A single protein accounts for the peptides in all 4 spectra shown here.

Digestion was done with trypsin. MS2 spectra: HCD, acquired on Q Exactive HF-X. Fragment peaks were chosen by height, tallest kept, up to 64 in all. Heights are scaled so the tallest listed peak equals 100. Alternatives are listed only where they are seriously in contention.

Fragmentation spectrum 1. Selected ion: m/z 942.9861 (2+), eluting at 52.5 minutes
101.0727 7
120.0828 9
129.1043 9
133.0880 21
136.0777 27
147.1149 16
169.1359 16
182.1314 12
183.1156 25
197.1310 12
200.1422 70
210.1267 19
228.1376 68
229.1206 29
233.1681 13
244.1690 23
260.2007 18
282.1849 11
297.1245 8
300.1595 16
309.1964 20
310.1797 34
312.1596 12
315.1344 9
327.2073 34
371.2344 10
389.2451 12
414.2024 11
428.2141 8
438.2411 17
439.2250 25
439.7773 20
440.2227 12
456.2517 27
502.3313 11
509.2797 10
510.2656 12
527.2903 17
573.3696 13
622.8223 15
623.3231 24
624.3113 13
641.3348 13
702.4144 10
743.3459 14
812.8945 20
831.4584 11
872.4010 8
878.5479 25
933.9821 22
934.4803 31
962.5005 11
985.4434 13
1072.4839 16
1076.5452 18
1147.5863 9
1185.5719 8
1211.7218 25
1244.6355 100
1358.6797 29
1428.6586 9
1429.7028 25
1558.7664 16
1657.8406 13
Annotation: y(1) 147.11 | y(2) 260.20 | y(3) 389.25 | y(4) 502.33 | y(5) 573.37 | y(6) 702.41 | y(7) 831.46 | y(8) 962.50 | y(9) 1076.55 | y(10) 1147.59 | y(11) 1244.64 | y(11)++ 622.82 | y(12) 1358.68 | y(14) 1558.77 | y(15) 1657.84 | b(2) 228.14 | b(3) 327.21 | b(4) 456.25 | b(5) 527.29 | b(6) 641.33 | y(1)-H2O 129.10 | y(3)-H2O 371.23 | b(2)-H2O 210.13 | b(3)-H2O 309.20 | b(3)-NH3 310.18 | b(4)-H2O 438.24 | b(4)-NH3 439.23 | b(5)-H2O 509.28 | b(5)-NH3 510.27 | b(6)-H2O 623.32 | b(6)-NH3 624.31 | a(1) 101.07 | a(2) 200.14 | p-H2O++ 933.98 | p-NH3++ 934.48 | int VE 229.12 | int EAN-H2O 297.12 | int VEA 300.16 | int EAN 315.13 | int VEAN 414.20
Peptide: QVVEANPANMEEALEIK
How sure: 99%
Other contenders: n/a
Further peaks fit a co-eluting peptide: FIPVDQLEAEGYGQYR (2+), giving y(7) 872.40 | y(9) 1072.48 | y(10) 1185.57 | y(12) 1428.66

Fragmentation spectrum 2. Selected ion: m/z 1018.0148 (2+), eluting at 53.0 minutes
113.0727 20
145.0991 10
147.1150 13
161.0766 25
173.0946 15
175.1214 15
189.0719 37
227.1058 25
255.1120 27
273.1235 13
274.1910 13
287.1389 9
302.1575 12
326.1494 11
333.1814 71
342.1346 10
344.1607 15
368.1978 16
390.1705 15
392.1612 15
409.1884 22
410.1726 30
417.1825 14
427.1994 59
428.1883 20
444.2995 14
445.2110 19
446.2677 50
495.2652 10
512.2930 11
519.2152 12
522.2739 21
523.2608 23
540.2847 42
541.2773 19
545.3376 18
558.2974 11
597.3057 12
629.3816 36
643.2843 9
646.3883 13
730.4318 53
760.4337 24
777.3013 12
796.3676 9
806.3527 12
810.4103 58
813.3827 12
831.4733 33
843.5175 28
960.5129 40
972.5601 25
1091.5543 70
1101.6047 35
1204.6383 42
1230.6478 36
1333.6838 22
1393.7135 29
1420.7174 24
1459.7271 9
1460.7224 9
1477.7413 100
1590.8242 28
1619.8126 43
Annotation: y(1) 147.12 | y(3) 333.18 | y(4) 446.27 | y(5) 545.34 | y(6) 646.39 | y(7) 760.43 | y(8) 831.47 | y(9) 960.51 | y(10) 1091.55 | y(11) 1204.64 | y(12) 1333.68 | y(13) 1420.72 | y(14) 1477.74 | y(15) 1590.82 | b(2) 173.09 | b(3) 287.14 | b(4) 344.16 | b(5) 445.21 | b(6) 558.30 | y(14)-H2O 1459.73 | y(14)-NH3 1460.72 | b(4)-H2O 326.15 | b(5)-H2O 427.20 | b(5)-NH3 428.19 | b(6)-H2O 540.28 | b(7)-H2O 597.31 | b(9)-H2O 813.38 | a(2) 145.10 | int NGT-H2O 255.11 | int NGT 273.12
Peptide: TANGTIGSEIMEANTVIGEK
How sure: 99%
Other contenders: n/a

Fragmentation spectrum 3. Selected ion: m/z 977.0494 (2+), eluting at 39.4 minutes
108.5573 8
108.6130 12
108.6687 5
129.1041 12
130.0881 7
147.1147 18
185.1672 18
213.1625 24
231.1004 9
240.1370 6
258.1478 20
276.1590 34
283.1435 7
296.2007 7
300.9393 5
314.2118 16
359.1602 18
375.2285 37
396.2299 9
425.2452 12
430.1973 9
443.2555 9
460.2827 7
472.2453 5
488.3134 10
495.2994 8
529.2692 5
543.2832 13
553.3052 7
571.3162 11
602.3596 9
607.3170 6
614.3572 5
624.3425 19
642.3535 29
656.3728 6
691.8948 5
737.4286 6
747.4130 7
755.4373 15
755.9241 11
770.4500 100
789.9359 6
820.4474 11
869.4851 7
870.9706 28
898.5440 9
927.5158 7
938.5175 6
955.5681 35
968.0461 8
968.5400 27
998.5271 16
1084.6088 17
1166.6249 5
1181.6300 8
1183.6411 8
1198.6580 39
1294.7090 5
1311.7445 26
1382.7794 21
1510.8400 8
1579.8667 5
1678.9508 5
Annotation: y(1) 147.11 | y(2) 276.16 | y(3) 375.23 | y(4) 488.31 | y(5) 602.36 | y(7) 770.45 | y(8) 898.54 | y(9) 955.57 | y(10) 1084.61 | y(11) 1198.66 | y(12) 1311.74 | y(12)++ 656.37 | y(13) 1382.78 | y(13)++ 691.89 | y(14) 1510.84 | y(14)++ 755.92 | y(15)++ 820.45 | y(16)++ 870.97 | y(17)++ 927.52 | b(2) 213.16 | b(3) 314.21 | b(4) 443.26 | b(5) 571.32 | b(6) 642.35 | b(7) 755.44 | b(8) 869.49 | b(9) 998.53 | b(11) 1183.64 | b(15)++ 789.94 | y(1)-H2O 129.10 | y(1)-NH3 130.09 | y(2)-H2O 258.15 | y(11)-NH3 1181.63 | y(12)-NH3 1294.71 | y(14)-NH3++ 747.41 | b(3)-H2O 296.20 | b(4)-H2O 425.25 | b(5)-H2O 553.31 | b(6)-H2O 624.34 | b(7)-H2O 737.43 | b(11)-NH3 1166.62 | a(2) 185.17 | a(6) 614.36 | p-H2O++ 968.05 | p-NH3++ 968.54 | int TE 231.10 | int PAN 283.14 | int TEQ 359.16 | int PANI 396.23 | int TEQA 430.20 | int LTEQ 472.25 | int PANIV 495.30
Peptide: VLTEQALNEGKPANIVEK
How sure: 99%
Other contenders: n/a

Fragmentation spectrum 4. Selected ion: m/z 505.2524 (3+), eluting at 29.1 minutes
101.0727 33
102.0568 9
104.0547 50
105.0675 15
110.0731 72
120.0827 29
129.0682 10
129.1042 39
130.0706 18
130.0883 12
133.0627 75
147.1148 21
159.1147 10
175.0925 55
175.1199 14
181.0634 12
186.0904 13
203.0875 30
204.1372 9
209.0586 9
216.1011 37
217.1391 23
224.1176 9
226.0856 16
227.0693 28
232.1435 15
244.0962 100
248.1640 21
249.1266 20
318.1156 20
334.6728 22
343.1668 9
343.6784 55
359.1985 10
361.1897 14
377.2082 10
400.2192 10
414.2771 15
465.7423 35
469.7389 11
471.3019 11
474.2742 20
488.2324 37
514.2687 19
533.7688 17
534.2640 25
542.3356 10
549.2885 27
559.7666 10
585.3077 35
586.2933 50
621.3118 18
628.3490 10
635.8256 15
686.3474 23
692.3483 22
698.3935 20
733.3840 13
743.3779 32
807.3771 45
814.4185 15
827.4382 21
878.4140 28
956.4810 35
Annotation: y(1) 147.11 | y(2) 248.16 | y(3) 377.21 | y(4) 514.27 | y(5) 585.31 | y(6) 698.39 | y(7) 827.44 | y(8) 956.48 | y(10)++ 586.29 | y(11)++ 635.83 | b(2) 244.10 | b(3) 343.17 | y(1)-H2O 129.10 | y(1)-NH3 130.09 | y(3)-H2O 359.20 | y(4)-NH3++ 249.13 | y(8)-H2O++ 469.74 | y(9)-H2O++ 533.77 | y(9)-NH3++ 534.26 | b(2)-H2O 226.09 | b(2)-NH3 227.07 | a(2) 216.10 | Imm-Q 101.07 | Imm-E 102.06 | Imm-H 110.07
Peptide: DQVSQEEIAHETK
How sure: 90%
Other contenders: n/a
Further peaks fit a co-eluting peptide: MADAM(+15.99)IEGR (2+), giving y(1) 175.12 | b(2) 203.09 | y(2) 232.14 | b(3) 318.12 | y(3) 361.19 | y(4) 474.27 | y(5) 621.31 | y(6) 692.35 | y(7) 807.38 | y(8) 878.41

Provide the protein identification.
Elongation factor Ts (tsf, A0AAW8RBL8, Carnobacterium divergens).

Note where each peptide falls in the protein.
QVVEANPANMEEALEIK (99-115), TANGTIGSEIMEANTVIGEK (116-135), DQVSQEEIAHETK (195-207), VLTEQALNEGKPANIVEK (208-225).

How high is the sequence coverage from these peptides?
Out of 293 residues, 68; that is 23%.